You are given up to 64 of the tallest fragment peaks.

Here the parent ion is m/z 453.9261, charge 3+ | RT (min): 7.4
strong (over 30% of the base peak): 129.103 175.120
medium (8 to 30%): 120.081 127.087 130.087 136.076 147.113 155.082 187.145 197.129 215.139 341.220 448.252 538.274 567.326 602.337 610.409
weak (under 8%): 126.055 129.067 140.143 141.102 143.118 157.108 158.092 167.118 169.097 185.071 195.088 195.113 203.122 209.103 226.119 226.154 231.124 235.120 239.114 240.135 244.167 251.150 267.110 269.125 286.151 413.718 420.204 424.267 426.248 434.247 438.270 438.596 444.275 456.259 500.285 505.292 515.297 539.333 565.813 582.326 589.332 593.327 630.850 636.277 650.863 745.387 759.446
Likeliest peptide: RPAVIREPHER, high
Modifications: none
Molecular formula: C58H98N22O16
Matched intensity: 19%
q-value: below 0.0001
Organism: Homo sapiens
Precursor neutral mass: 1358.756 Da
Order not fixed by the main ion series: P2-V4, I5-E7, P8-E10
Ion assignments: 157.108 = y1-H2O | 158.092 = y1-NH3 | 175.120 = y1 | 286.151 = y2-H2O | 424.267 = b4 | 448.252 = parent-NH3+++ | 538.274 = y4 | 593.327 = b10++ | 602.337 = y10++

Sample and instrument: The biological source of the sample is Homo sapiens. Experimental condition: strain: Panc-1; material: pancreatic ductal adenocarcinoma cells; treatment: pull-down with bait Flag-PAI-1; extract: anti-Flag immunoprecipitate. The digest was prepared with trypsin. How were the spectra acquired? On Q Exactive Plus, using HCD.